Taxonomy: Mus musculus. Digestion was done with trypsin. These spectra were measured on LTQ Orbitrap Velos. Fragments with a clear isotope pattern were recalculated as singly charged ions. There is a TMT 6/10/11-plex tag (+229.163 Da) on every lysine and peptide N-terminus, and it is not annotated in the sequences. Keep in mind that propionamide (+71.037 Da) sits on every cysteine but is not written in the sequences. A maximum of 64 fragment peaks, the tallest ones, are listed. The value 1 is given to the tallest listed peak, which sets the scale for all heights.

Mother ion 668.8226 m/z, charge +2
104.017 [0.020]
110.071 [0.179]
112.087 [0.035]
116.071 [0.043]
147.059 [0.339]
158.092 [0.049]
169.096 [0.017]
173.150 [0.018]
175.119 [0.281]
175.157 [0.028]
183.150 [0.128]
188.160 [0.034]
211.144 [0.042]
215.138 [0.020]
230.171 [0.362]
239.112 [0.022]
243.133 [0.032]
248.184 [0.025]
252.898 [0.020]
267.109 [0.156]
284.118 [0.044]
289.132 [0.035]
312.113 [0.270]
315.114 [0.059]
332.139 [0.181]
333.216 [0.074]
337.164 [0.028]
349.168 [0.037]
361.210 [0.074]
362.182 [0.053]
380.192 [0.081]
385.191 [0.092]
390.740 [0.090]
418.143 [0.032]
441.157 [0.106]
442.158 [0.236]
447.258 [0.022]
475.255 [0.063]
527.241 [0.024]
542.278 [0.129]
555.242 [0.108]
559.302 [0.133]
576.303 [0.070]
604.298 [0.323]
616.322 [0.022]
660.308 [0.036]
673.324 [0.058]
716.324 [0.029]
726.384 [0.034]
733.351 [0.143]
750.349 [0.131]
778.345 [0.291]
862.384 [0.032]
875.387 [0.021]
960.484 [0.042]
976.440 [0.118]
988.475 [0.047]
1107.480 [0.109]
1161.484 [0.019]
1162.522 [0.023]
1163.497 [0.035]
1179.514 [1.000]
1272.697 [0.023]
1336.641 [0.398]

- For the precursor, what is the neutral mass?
  In daltons, 1335.631, from (m/z − 1.00728) × 2.

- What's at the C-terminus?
  That is arginine (R).

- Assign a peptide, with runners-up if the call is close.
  {"MNECPICR": 0.99}

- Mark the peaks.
  1336.641 = prec, 230.171 = cleaved tag, 604.298 = b_3, 778.345 = b_4, 175.119 = y_1, 332.139 = y_2-NH3, 733.351 = y_5, 559.302 = y_4, 750.349 = a_4, 542.278 = y_4-NH3, 976.440 = y_7, 385.191 = internal CPI, 333.216 = a_1, 361.210 = b_1, 576.303 = a_3, 475.255 = b_2, 158.092 = y_1-NH3, 988.475 = b_6, 960.484 = a_6, 349.168 = y_2, 660.308 = prec-NH3++, 112.087 = imm(R-NH3), 862.384 = y_6, 716.324 = y_5-NH3, 1162.522 = b_7, 447.258 = a_2, 875.387 = b_5

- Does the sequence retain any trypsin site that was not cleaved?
  Zero missed sites.